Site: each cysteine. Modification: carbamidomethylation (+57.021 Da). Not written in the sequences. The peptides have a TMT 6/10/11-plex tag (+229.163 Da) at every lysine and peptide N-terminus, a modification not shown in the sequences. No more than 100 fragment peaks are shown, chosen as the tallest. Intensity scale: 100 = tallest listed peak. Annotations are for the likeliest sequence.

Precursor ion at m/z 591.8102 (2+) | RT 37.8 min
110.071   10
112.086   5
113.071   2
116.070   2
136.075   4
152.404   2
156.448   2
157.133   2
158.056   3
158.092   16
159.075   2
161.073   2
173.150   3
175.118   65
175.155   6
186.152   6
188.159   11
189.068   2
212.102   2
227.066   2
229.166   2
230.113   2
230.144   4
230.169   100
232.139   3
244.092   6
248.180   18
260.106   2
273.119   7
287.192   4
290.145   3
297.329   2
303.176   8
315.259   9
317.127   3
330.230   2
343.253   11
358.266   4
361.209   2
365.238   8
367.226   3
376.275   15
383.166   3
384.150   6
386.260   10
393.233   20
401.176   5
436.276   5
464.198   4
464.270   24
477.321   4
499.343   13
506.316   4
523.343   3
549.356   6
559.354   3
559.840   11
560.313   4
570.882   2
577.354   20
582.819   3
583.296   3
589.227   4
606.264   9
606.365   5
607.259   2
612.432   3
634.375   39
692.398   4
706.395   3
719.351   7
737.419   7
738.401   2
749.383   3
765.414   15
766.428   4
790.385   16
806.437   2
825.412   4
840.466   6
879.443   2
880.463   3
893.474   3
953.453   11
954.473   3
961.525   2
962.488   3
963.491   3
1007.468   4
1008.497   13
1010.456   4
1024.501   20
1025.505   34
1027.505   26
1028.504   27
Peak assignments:
immonium R-NH3: 112.09
immonium Y: 136.08
y1-NH3: 158.09
y1: 175.12
intact tag: 230.17
y2-NH3: 273.12
y2: 290.15
int(GMQ): 317.13
a1: 365.24
b1: 393.23
y3-NH3: 401.18
a2: 436.28
b2: 464.27
a3: 549.36
b3: 577.35
precursor-NH3++: 583.30
y5: 606.26
b4: 634.38
y6: 719.35
a5: 737.42
b5: 765.41
y7: 790.39
b6: 893.47
b7: 1008.50
Top candidate: YALGMQDR (high)
Chemical formula: C48[13C]4H84N13[15N]O15S
Precursor error: -0.6 ppm
Bonds covered: 7 of 7
Residues whose order the peaks leave open: none

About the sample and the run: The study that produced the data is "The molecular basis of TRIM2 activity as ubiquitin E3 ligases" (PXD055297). Organisms in this study: Homo sapiens and Mus musculus. Sample details: method: TMT isobaric labelling, high pH reversed-phase fractionation, nanoLC-MS/MS DDA; fraction: fraction 11. Digestion enzyme: trypsin. Fragmentation by HCD.